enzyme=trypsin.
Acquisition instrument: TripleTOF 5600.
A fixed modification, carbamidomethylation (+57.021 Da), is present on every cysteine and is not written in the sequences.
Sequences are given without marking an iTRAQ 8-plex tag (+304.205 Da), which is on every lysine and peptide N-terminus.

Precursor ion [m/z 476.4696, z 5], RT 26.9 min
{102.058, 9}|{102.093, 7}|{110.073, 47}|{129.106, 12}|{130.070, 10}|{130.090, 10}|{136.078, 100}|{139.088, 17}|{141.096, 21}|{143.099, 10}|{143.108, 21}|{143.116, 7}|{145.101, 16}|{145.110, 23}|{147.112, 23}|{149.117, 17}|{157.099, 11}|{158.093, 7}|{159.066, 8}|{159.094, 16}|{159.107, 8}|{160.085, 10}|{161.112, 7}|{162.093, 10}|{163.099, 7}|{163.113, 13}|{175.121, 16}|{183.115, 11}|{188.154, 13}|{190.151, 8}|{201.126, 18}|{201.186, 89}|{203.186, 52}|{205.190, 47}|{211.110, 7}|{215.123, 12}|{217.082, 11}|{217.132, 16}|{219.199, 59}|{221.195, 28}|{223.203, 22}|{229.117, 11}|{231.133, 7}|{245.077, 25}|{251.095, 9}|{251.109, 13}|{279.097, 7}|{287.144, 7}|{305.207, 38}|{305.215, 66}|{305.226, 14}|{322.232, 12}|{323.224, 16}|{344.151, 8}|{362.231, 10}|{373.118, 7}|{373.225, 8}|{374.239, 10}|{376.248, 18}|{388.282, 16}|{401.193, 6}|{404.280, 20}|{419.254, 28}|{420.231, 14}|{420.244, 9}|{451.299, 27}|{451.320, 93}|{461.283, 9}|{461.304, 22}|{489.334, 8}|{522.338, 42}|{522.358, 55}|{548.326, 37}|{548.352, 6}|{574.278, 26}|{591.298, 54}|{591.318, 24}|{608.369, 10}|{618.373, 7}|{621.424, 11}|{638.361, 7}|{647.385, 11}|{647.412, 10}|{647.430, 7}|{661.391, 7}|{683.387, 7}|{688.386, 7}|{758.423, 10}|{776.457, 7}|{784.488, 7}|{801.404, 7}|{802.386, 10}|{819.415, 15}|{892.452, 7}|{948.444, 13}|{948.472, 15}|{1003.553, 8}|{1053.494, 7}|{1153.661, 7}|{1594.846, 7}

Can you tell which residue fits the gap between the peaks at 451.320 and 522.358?
The residue mass of alanine (A) is 71.037, which matches the gap of 71.038.

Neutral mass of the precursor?
In daltons, 2377.312, from (m/z − 1.00728) × 5.

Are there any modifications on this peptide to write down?
Negative.

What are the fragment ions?
451.320 → y1
522.358 → y2
621.424 → y3
784.488 → y4
419.254 → b1
591.298 → b3
819.415 → b5
948.444 → b6
1594.846 → b9
574.278 → b3-NH3
801.404 → b5-H2O
802.386 → b5-NH3
136.078 → Imm-Y
305.215 → intact tag

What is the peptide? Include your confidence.
NGDLDEVKDYVAK
Probability correct: 99%
Other contenders: none in contention

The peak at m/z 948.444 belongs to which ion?
Assignment for m/z 948.444: b6, i.e. the first 6 residues (NGDLDE), charge 1+.

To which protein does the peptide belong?
Myotrophin (MTPN, A0ABI7WJ49), residues 94 to 106.

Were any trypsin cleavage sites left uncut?
1 in total, after K8.